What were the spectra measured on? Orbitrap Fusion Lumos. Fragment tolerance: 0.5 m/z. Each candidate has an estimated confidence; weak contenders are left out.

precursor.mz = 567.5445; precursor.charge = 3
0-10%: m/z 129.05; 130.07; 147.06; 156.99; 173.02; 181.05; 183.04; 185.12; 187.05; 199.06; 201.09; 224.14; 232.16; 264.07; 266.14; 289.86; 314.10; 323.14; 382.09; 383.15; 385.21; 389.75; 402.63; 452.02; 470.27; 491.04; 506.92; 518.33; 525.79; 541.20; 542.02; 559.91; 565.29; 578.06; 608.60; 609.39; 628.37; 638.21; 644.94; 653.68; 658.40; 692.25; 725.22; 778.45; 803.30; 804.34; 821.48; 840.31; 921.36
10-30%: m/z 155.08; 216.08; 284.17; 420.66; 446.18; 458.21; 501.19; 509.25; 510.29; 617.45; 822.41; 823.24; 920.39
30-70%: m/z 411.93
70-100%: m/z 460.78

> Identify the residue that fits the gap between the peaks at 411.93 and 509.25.
The gap equals 97.32 and corresponds to proline (P), which has a residue mass of 97.05.

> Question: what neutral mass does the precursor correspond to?
1699.612 Da, the result of (m/z minus 1.00728) times 3.

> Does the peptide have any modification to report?
Yes, this peptide has phosphorylation on T5 and phosphorylation on S10.

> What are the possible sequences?
EAADT[+79.9663]DVENS[+79.9663]PQHK
Conf.: almost certain, 99%

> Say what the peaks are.
129.05 y1-H2O | 147.06 y1 | 173.02 a2 | 183.04 b2-H2O | 201.09 b2 | 266.14 y2-H2O | 284.17 y2 | 289.86 y5-H3PO4 2+ | 411.93 y3 | 470.27 b5-H3PO4 | 509.25 y4 | 518.33 y9-H3PO4 2+ | 692.25 y6-H3PO4 | 821.48 y7-H3PO4 | 920.39 y8-H3PO4 | 921.36 y8-H3PO4 isotope

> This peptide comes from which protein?
PIN2/TERF1-interacting telomerase inhibitor 1 (Pinx1, Q9CZX5), residues 224 to 237.